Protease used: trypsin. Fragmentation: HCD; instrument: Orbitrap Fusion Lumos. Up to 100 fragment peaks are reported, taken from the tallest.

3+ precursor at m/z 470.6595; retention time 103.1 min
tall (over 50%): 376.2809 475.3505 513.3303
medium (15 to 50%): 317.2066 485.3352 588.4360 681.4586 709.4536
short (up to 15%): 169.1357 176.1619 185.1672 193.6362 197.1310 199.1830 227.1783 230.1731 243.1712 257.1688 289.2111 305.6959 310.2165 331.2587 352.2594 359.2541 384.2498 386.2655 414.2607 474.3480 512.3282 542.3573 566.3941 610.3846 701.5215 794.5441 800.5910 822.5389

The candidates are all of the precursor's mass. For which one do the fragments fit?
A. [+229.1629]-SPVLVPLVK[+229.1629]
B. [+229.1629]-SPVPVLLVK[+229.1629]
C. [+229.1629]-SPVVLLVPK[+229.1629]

[+229.1629]-SPVPVLLVK[+229.1629], candidate B. The b and y ions that match come to 7 for A, 11 for B and 4 for C.

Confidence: almost certain, 99%
Annotated peaks:
376.2809 → y1
475.3505 → y2
588.4360 → y3
701.5215 → y4
800.5910 → y5
317.2066 → b1
414.2607 → b2
513.3303 → b3
610.3846 → b4
709.4536 → b5
822.5389 → b6
359.2541 → y1-NH3
289.2111 → a1
386.2655 → a2
485.3352 → a3
681.4586 → a5
794.5441 → a6
169.1357 → internal-PV-CO
197.1310 → internal-PV
199.1830 → internal-LL-CO
227.1783 → internal-LL
310.2165 → internal-PVL
230.1731 → whole tag